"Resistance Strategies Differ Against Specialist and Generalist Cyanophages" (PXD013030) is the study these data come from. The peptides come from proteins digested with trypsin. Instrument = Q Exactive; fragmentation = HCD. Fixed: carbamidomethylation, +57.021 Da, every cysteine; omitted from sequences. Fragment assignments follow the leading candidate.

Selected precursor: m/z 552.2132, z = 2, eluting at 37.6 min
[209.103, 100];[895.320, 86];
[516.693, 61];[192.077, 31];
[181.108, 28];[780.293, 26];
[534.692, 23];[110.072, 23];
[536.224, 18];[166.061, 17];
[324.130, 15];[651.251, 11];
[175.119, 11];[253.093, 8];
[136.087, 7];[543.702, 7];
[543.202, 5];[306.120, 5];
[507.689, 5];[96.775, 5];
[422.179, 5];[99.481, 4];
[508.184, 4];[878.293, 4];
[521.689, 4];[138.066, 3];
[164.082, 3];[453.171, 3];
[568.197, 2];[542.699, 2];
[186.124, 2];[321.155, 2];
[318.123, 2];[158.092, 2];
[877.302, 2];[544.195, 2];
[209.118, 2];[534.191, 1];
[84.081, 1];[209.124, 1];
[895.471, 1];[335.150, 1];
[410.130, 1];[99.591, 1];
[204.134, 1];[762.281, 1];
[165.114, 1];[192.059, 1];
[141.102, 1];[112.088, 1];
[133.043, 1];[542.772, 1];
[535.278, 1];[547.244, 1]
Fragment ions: 175.119 (y1) | 335.150 (y2) | 422.179 (y3) | 536.224 (y4) | 651.251 (y5) | 780.293 (y6) | 895.320 (y7) | 516.693 (y8(2+)) | 209.103 (b2) | 324.130 (b3) | 453.171 (b4) | 568.197 (b5) | 158.092 (y1-17) | 318.123 (y2-17) | 762.281 (y6-18) | 877.302 (y7-18) | 878.293 (y7-17) | 507.689 (y8-18(2+)) | 508.184 (y8-17(2+)) | 306.120 (b3-18) | 181.108 (a2) | 543.202 (parent-18(2+)) | 543.702 (parent-17(2+)) | 253.093 (int. HD) | 110.072 (imm(H)) | 112.088 (imm(R-17)) | 133.043 (imm(C(cam)))
Call: AHDEDNSCR [secure, 99%]
Mods: only the fixed ones | Theoretical neutral mass: 1102.4098 Da | Cleavages seen: 8 of 8 | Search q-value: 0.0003 | Order taken from the database: none